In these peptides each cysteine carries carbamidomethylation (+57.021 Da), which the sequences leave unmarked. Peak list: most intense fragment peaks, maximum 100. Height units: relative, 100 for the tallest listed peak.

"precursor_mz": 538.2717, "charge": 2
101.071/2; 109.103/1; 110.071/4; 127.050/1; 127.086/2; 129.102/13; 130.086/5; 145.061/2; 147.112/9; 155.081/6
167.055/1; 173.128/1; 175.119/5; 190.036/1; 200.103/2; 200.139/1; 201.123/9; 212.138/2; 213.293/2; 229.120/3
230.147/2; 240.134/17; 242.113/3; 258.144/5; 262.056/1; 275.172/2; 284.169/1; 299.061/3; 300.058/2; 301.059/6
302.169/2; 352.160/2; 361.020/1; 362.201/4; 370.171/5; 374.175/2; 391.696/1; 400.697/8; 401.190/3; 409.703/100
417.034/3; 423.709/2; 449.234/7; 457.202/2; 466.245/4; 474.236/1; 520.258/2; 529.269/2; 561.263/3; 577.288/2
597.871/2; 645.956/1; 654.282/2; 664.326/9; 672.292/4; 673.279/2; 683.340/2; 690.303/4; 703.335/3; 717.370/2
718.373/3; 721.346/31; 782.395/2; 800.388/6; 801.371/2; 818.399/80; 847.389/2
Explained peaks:
| m/z | ion |
|---|---|
| 147.112 | y1 +K |
| 275.172 | y2 +Q |
| 362.201 | y3 +S |
| 449.234 | y4 +S |
| 577.288 | y5 +Q |
| 664.326 | y6 +S |
| 721.346 | y7 +G |
| 818.399 | y8 +P |
| 409.703 | y8^2 |
| 466.245 | y9^2 +L |
| 145.061 | b2 +GS |
| 258.144 | b3 +L |
| 801.371 | b9 |
| 129.102 | y1-H2O |
| 130.086 | y1-NH3 |
| 703.335 | y7-H2O |
| 800.388 | y8-H2O |
| 400.697 | y8-H2O^2 |
| 401.190 | y8-NH3^2 |
| 127.050 | b2-H2O |
| 240.134 | b3-H2O |
| 230.147 | a3 |
| 529.269 | parent-H2O^2 |
| 127.086 | int. PG-CO |
| 155.081 | int. PG |
| 173.128 | int. SL-CO |
| 201.123 | int. SL |
| 242.113 | int. PGS |
| 370.171 | int. PGSQ |
| 457.202 | int. PGSQS |
| 101.071 | Q immonium |
Ranking:
* GSLPGSQSSQK - 99%
PTMs: none
Chemical formula: C43H74N14O18
Theoretical neutral mass: 1074.5306 Da
Cleavages seen: 9 of 10
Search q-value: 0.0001
From protein: Multimerin-1 (Mmrn1, B2RPV6)
Precursor neutral mass: 1074.529 Da

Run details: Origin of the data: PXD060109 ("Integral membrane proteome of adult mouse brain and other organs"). Material from Mus musculus was analysed. Experimental condition: genotype: wild type; material: spleen; extract: integral membrane fraction (carbonate-extracted); time: adult. Digestion of the proteins employed trypsin.